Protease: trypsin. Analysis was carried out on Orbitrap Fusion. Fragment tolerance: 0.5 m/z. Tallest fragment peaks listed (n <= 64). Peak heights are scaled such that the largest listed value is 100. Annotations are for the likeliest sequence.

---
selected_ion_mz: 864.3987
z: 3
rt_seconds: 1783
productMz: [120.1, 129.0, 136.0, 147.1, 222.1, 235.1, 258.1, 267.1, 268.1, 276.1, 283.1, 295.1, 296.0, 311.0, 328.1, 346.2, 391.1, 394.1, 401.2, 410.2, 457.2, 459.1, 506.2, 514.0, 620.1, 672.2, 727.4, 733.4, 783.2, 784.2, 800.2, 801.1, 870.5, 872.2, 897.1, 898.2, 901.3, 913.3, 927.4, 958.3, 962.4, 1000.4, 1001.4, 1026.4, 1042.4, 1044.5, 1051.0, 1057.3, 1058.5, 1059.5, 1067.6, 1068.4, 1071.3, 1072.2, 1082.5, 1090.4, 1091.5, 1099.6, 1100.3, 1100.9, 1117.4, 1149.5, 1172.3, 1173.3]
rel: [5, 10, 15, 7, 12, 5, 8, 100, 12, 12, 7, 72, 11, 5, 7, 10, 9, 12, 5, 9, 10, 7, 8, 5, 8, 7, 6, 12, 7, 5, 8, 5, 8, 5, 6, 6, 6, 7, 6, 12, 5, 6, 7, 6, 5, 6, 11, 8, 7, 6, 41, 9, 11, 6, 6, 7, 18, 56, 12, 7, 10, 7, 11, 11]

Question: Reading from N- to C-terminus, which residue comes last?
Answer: The residue is lysine (K).

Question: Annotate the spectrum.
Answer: 147.1 = y1, 276.1 = y2, 391.1 = y3, 506.2 = y4, 620.1 = y5, 783.2 = y6, 897.1 = y7, 1071.3 = y9, 1172.3 = y10, 870.5 = y15(2+), 1000.4 = y17(2+), 1051.0 = y18(2+), 1099.6 = y19(2+), 733.4 = y19(3+), 295.1 = b2, 394.1 = b3, 1100.9 = b19(2+), 129.0 = y1-H2O, 258.1 = y2-H2O, 267.1 = a2, 120.1 = imm(F), 136.0 = imm(Y), 1072.2 = y9 M+1

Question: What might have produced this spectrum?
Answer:
#1 MYVPTM(ox)IFGHLLTSSNYNDDEK (0.98)

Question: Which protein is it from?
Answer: DNA topoisomerase 2 (Top2, P15348, Drosophila melanogaster), residues 116 to 137.

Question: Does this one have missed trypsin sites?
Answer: None were missed.